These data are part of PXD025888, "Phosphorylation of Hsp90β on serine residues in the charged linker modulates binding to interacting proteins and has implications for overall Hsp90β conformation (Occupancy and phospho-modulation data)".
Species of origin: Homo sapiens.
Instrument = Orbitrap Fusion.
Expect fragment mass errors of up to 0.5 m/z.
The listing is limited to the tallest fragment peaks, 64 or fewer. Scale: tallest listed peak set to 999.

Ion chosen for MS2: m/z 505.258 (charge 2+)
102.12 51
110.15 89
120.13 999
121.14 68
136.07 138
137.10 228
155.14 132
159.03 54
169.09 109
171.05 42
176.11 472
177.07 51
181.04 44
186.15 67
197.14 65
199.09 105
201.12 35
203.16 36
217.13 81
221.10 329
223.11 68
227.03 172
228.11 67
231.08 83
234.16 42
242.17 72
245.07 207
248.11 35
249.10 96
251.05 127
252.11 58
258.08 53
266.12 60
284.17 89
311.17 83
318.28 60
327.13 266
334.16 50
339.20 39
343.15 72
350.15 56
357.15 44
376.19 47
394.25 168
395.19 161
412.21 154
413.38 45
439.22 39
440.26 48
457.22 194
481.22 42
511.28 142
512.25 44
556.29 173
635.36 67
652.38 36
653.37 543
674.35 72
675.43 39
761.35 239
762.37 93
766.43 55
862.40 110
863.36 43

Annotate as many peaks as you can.
imm Y	136.07
y1-H2O	137.10
y1	155.14
a2	221.10
b2-H2O	231.08
b2	249.10
y2-H2O	266.12
y2	284.17
y3-H2O	394.25
y3	412.21
y3 13C	413.38
b4-H2O	481.22
y4	511.28
y4 13C	512.25
y5	674.35
y5 13C	675.43
y6	761.35
y6 13C	762.37
y7	862.40
y7 13C	863.36

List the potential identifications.
* FTSYVQEK(+8.01), near certain, 99%

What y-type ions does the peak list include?
y1, y2, y3, y4, y5, y6 and y7.

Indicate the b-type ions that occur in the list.
b2.

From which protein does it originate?
Ceramide transfer protein (CERT1, Q9Y5P4), residues 609 to 616.

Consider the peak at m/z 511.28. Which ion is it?
m/z 511.28 represents y4, namely the last 4 residues (VQEK), charge 1+.